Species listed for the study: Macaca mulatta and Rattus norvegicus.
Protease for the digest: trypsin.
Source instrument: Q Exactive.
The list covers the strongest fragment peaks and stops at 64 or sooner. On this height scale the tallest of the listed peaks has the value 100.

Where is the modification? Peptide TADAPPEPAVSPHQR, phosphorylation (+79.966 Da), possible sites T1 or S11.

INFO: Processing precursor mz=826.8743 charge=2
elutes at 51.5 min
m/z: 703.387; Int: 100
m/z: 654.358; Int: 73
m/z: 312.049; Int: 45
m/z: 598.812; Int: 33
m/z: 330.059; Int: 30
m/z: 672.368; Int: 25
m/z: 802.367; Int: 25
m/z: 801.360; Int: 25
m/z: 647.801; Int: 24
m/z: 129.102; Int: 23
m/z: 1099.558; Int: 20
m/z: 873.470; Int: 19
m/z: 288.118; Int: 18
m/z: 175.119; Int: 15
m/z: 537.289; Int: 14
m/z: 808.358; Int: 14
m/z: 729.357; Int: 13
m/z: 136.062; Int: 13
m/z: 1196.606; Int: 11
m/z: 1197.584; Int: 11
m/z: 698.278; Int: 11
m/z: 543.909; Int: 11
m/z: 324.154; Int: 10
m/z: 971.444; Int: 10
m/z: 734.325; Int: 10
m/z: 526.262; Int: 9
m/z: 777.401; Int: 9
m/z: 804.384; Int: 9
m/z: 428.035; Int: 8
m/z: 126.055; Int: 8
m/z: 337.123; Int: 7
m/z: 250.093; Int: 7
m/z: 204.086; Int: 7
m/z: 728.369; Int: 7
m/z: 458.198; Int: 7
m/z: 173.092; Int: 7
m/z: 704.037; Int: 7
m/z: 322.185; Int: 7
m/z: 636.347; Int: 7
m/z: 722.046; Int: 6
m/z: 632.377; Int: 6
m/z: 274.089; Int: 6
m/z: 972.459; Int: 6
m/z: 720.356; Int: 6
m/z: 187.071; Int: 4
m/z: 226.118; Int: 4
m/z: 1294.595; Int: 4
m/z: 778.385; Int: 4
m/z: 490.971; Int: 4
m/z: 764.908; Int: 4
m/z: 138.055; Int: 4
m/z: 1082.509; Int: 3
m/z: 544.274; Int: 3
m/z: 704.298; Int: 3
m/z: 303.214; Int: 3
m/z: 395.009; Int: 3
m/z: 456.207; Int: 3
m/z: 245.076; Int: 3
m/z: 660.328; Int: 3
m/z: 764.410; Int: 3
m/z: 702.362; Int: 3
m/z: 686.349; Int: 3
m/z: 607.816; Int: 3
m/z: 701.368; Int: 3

Ion(s) b3 at 288.118, y11²⁺ at 647.801 and y8 at 971.444: match for S11, no match for T1. S11 is the site: TADAPPEPAVS(ph)PHQR.

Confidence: confident
Assigned peaks:
y1	175.119
y4	537.289
y8	971.444
y11	1294.595
y11²⁺	647.801
b2	173.092
b3	288.118
b5	456.207
y8-H3PO4	873.470
y10-H3PO4	1099.558
y11-H3PO4²⁺	598.812
int PPE	324.154